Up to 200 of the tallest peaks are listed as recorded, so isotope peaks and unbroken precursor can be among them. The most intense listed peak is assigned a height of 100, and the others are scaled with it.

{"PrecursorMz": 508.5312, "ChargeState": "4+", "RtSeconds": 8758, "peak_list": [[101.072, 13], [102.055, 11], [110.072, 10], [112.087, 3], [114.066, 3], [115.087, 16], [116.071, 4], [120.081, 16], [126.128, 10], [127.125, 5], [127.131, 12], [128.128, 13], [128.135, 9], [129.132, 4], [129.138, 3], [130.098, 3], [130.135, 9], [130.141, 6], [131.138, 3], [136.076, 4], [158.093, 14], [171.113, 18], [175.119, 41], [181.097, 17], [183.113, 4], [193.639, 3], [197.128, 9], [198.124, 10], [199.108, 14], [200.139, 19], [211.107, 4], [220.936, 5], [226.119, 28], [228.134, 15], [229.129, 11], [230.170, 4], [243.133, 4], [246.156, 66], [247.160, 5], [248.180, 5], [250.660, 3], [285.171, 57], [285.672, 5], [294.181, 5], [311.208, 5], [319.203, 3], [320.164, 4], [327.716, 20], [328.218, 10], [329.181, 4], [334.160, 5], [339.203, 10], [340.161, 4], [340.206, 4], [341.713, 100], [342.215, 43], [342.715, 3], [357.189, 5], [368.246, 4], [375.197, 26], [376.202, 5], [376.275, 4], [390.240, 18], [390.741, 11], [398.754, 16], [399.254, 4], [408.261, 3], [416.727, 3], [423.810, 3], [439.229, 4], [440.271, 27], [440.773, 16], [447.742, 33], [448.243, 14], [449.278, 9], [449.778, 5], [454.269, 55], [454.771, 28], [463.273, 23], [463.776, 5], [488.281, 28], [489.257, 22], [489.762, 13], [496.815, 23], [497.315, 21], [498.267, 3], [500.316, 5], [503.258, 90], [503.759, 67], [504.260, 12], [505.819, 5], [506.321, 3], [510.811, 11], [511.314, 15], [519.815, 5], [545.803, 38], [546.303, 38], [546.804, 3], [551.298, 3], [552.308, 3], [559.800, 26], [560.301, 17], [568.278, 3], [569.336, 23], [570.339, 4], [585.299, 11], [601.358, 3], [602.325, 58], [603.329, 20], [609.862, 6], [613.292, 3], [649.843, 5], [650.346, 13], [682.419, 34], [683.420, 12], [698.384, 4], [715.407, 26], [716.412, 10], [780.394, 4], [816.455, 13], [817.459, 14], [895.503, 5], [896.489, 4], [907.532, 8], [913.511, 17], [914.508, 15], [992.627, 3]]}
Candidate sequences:
1. (+229.16)-RNS(+79.97)LPQIPTLNLEAR - very strong
Modifications: a TMT 6/10/11-plex tag on the N-terminus and phosphorylation on S3; Elemental formula: C82[13C]4H149N25[15N]O28P; Explained intensity: 71%; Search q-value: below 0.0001; From protein: Protein-tyrosine kinase 2-beta (Ptk2b, Q9QVP9); Species: Mus musculus; Measured neutral mass: 2030.096 Da; Order taken from the database: none
Assigned peaks: Q immonium 101.072, E immonium 102.055, R-17 immonium 112.087, reporter 126.128, reporter 127.125, reporter 127.131, reporter 128.128, reporter 128.135, reporter 129.132, reporter 129.138, reporter 130.135, reporter 130.141, reporter 131.138, y1-17 158.093, PT-28 internal 171.113, y1 175.119, PT-18 internal 181.097, b1^2 193.639, PQ-28 internal 198.124, PT internal 199.108, LN-28 internal 200.139, PQ internal 226.119, LN internal 228.134, y2-17 229.129, whole tag 230.170, LE internal 243.133, y2 246.156, y2 13C 247.160, b2^2 250.660, b3-98^2 285.171, b3-98^2 13C 285.672, TLN internal 329.181, b3^2 334.160, LPQ internal 339.203, LPQ internal 13C 340.206, b4-98^2 341.713, b4-98^2 13C 342.215, b4-98^2 13C2 342.715, y3-18 357.189, y3 375.197, y3 13C 376.202, b5-98^2 390.240, b5-98^2 13C 390.741, b5^2 439.229, b6-98^2 454.269, b6-98^2 13C 454.771, y4 488.281, b2 500.316, b6^2 503.258, b6^2 13C 503.759, b6^2 13C2 504.260, b7-98^2 510.811, b7^2 559.800, b7^2 13C 560.301, b3-98 569.336, b3-98 13C 570.339, y5-17 585.299, y5 602.325, y5 13C 603.329, b9-98^2 609.862, b9-18^2 649.843, b4-98 682.419, b4-98 13C 683.420, y6-17 698.384, y6 715.407, y6 13C 716.412, b4 780.394, y7 816.455, y8-18 895.503, y8-17 896.489, b6-98 907.532, y8 913.511, y8 13C 914.508

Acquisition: The material is from Mus musculus. The sample: method: TMT labelled, phosphopeptide enrichment, LC-MS/MS. enzyme=trypsin. Tandem mass spectra were obtained by HCD.